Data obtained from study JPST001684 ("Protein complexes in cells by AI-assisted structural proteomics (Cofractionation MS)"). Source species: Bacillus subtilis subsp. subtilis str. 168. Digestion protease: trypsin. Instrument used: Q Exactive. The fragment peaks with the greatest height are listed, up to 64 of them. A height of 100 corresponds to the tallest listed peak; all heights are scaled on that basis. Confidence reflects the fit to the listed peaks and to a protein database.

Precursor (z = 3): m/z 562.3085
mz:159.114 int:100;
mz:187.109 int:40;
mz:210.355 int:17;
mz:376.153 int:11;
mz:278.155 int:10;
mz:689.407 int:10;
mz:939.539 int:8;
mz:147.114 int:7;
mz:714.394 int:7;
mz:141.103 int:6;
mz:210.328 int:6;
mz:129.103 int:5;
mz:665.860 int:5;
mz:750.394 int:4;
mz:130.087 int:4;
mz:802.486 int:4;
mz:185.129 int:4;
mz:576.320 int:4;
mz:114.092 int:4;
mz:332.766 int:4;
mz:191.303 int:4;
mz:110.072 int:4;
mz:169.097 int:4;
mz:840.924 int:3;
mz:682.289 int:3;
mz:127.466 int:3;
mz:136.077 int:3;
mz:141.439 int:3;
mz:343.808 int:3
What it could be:
  SVAPYDLHILALNMK, probability 99%
Modified residues: none; Precursor mass error: +1.1 ppm; Backbone bonds with an ion: 9 of 14; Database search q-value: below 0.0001
Labelled peaks: y1 +K (147.114), y2 +M (278.155), y5 +ALN (576.320), y6 +L (689.407), y7 +I (802.486), y8 +H (939.539), y11²⁺ +YDL (665.860), y12²⁺ +P (714.394), b2 +SV (187.109), y1-H2O (129.103), y1-NH3 (130.087), b2-H2O (169.097), a2 (159.114), int. LA (185.129), int. PYD (376.153), imm. H (110.072), imm. Y (136.077)